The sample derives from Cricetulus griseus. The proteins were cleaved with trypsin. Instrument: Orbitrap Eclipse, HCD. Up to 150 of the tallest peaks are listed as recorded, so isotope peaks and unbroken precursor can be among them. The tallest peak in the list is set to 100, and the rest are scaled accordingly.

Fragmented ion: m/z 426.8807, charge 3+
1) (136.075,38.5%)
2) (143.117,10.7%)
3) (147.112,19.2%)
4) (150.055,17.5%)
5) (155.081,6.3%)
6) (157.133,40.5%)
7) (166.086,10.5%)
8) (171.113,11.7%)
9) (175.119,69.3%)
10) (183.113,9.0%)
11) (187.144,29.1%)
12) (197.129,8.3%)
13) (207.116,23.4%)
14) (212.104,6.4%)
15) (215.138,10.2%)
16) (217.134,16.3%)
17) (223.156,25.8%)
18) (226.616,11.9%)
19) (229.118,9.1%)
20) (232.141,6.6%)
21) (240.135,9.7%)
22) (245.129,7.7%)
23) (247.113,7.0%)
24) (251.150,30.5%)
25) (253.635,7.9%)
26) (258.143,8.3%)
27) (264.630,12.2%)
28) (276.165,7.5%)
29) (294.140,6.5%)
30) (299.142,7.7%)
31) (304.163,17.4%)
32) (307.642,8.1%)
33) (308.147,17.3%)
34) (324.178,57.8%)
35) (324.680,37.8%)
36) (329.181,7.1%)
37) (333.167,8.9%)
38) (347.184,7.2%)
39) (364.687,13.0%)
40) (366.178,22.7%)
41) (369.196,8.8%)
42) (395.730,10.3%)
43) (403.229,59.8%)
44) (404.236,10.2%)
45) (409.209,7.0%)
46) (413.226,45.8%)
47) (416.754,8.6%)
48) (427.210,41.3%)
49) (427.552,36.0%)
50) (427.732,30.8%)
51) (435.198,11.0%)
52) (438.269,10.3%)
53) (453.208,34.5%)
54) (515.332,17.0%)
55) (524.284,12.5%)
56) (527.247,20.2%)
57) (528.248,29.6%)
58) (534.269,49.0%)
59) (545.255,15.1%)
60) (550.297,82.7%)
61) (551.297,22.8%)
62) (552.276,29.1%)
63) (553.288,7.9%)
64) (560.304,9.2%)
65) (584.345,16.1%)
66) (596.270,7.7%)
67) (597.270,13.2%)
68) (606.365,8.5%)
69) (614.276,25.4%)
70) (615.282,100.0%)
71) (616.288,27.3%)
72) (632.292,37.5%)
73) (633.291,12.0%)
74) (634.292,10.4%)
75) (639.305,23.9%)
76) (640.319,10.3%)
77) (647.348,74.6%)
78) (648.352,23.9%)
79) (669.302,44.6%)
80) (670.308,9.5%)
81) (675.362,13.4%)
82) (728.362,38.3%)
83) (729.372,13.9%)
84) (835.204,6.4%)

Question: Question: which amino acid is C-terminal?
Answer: Arginine, symbol R.

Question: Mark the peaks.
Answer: 175.119 is y1+ +R; 304.163 is y2+ +E; 403.229 is y3+ +V; 550.297 is y4+ +F; 647.348 is y5+ +P; 324.178 is y5++; 258.143 is b2+ +KE; 329.181 is b3+ +A; 545.255 is b5+ +ES; 632.292 is b6+ +S; 240.135 is b2-H2O+; 527.247 is b5-H2O+; 614.276 is b6-H2O+; 307.642 is b6-H2O++; 324.680 is y5++ iso1; 551.297 is y4+ iso1; 633.291 is b6+ iso1; 648.352 is y5+ iso1

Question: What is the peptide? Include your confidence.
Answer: KEAESSPFVER, probability 0.99

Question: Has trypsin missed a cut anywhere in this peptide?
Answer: Yes: after K1 (1 in all).

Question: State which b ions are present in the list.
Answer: b2, b3, b5 and b6.

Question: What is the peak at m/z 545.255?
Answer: m/z 545.255 corresponds to b5+, i.e. the first 5 residues (KEAES), charge 1+.